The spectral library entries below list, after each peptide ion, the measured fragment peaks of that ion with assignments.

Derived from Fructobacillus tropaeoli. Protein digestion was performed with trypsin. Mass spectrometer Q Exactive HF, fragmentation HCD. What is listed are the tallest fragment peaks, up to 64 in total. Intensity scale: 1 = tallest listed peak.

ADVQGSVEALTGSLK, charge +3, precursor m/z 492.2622
55.055 0.07
56.050 0.04
70.065 0.06
72.081 1.00 "Imm-V"
74.061 0.06 "y1++"
84.045 0.19 "Imm-E-H2O"
84.081 0.13 "Imm-K-NH3"
86.097 0.90 "Imm-L/I"
87.056 0.13
88.040 0.05 "Imm-D"
101.071 0.08 "Imm-Q"
102.055 0.28 "Imm-E"
110.071 0.06
117.102 0.03
120.081 0.43
129.102 0.13 "y1-H2O+"
130.049 0.03
130.086 0.07 "y1-NH3+"
133.061 0.45
136.075 0.28
141.066 0.06
147.112 0.11 "y1+"
157.134 0.07
159.076 0.06 "a2+"
159.112 0.03 "int SV-CO"
166.086 0.05
169.097 0.04 "int SV-H2O"
186.123 0.03
187.071 0.07 "b2+"
187.107 0.04 "int SV"
187.143 0.03 "int LT-CO"
200.139 0.03 "int VQ-CO"
201.123 0.03 "int SL"
211.107 0.05 "int VE-H2O"
212.017 0.11
212.043 0.12
214.118 0.06
215.138 0.03 "int LT"
226.119 0.04
228.134 0.73 "int VQ"
229.118 0.04 "int VE"
240.133 0.04
246.107 0.05 "int TGS"
256.129 0.06
260.197 0.06 "y2+"
265.154 0.13
282.180 0.08
285.155 0.03 "int VQG"
286.140 0.04 "b3+"
303.736 0.06
327.164 0.03
327.202 0.08
341.181 0.03
347.228 0.05 "y3+"
355.160 0.03
386.240 0.03 "y4-H2O+"
404.250 0.18 "y4+"
414.200 0.03 "b4+"
483.255 0.04
505.297 0.34 "y5+"
540.239 0.03 "b6-H2O+"
618.382 0.11 "y6+"
639.309 0.03 "b7-H2O+"
689.419 0.10 "y7+"
Posterior probability: 0.99